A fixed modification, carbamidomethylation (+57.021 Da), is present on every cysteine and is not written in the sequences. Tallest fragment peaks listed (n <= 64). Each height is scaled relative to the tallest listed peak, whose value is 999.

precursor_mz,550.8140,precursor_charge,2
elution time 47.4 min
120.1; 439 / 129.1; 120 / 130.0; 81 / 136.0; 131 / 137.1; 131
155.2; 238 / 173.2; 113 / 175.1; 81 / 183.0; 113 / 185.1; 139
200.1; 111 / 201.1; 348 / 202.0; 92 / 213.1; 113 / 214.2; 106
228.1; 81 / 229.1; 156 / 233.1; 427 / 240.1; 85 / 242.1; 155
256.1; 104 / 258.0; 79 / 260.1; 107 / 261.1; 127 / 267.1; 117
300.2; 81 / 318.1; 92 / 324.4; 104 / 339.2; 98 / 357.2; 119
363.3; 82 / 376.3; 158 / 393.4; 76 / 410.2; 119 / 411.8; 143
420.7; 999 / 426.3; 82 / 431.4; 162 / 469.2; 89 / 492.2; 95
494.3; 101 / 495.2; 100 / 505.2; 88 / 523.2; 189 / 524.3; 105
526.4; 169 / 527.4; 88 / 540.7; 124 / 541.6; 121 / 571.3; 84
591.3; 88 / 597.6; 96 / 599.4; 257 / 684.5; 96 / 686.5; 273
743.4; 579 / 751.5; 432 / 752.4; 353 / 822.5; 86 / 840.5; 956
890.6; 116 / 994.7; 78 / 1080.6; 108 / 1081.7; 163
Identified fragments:
155.2 → y(1)
318.1 → y(2)
431.4 → y(3)
686.5 → y(6)
743.4 → y(7)
840.5 → y(8)
420.7 → y(8)^2+
261.1 → b(2)
822.5 → y(8)-18
233.1 → a(2)
300.2 → y(2)-18 or y(5)^2+
599.4 → y(5) or b(6)
120.1 → Imm-F
136.0 → Imm-Y
Proposed peptide: LFPGSPAIYK(+8)
Confidence: 99%
PTMs: a heavy SILAC label on K10
Mass error: -2.1 ppm
Matched intensity: 43%
Measured neutral mass: 1099.613 Da
Residues whose order the peaks leave open: L1-F2, S5-A7

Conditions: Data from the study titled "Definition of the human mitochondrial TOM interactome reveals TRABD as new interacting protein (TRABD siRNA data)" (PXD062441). The sample was obtained from Homo sapiens. Recorded for this sample: strain: HEK293 Flp-In T-REx; material: whole cell lysate; medium: SILAC DMEM high glucose with 10% dialyzed FBS; time: 72 h after siRNA transfection; silac mix: TRABD siRNA versus non-targeting siRNA. The peptides result from digestion with trypsin. How were the spectra acquired? On Orbitrap Ascend, using HCD. Fragment m/z values are accurate only to about 0.5.